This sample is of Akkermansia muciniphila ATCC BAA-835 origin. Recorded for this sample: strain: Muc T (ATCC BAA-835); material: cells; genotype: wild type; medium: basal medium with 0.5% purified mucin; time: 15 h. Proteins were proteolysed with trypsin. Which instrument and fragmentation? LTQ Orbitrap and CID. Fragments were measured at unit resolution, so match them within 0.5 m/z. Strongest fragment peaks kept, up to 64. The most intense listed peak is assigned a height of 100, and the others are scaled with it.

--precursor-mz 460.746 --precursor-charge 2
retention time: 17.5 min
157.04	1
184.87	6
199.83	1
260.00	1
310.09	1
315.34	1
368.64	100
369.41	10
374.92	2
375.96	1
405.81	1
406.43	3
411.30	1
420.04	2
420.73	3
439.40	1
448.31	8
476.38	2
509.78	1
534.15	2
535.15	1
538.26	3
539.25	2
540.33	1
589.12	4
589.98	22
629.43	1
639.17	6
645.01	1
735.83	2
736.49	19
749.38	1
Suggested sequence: ALPYETAR
Certainty: probable
Modified residues: none
Chemical formula: C41H65N11O13
Share of listed intensity explained: 62%
Bonds covered: 3 of 7
Species: Akkermansia muciniphila
Neutral mass: 919.477 Da
Explained peaks: b2 = 184.87; y6++ = 368.64; y4 = 476.38; y5 = 639.17; y6 = 736.49